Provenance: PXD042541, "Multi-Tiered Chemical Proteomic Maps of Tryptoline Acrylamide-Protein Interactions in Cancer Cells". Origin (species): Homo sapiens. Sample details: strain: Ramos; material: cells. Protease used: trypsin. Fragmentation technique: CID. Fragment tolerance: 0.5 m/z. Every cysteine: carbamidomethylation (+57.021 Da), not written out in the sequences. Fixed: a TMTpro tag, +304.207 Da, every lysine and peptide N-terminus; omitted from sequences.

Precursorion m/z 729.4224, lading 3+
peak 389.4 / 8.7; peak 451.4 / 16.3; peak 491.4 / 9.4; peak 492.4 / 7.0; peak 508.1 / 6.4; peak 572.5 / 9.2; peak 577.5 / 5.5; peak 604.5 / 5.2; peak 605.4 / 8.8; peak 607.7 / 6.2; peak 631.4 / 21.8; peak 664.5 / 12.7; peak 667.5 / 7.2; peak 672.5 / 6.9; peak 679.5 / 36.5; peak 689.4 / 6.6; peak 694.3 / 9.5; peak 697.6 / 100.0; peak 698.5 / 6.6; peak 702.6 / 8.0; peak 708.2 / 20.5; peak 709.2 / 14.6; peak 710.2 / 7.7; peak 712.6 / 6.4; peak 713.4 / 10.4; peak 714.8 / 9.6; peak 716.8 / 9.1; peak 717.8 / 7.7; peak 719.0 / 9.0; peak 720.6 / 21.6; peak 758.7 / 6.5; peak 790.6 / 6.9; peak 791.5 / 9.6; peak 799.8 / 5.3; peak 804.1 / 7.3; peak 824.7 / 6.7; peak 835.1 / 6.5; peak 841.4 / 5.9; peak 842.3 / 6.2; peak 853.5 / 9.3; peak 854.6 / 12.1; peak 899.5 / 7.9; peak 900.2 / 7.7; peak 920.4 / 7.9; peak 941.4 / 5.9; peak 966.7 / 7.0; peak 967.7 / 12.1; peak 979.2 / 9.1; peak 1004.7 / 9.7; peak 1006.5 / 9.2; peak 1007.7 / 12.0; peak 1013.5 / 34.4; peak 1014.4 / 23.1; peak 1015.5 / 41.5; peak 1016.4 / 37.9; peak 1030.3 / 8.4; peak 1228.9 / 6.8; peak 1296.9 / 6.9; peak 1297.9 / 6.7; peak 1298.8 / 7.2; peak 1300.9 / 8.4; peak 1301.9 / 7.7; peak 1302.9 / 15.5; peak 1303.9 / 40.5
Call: KYNEALQINDTIR [95%]
PTMs: only the fixed ones; Precursor mass error: +4.6 ppm; Bonds covered: 4 of 12; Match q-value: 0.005; Measured neutral mass: 2185.245 Da; Residues the ladder does not order: K1-E4, A5-L6, Q7-D10, T11-I12
Fragment matches: 389.4 = y3, 572.5 = b4²⁺, 664.5 = b6²⁺, 713.4 = y6-H2O, 899.5 = b10²⁺, 1006.5 = b12²⁺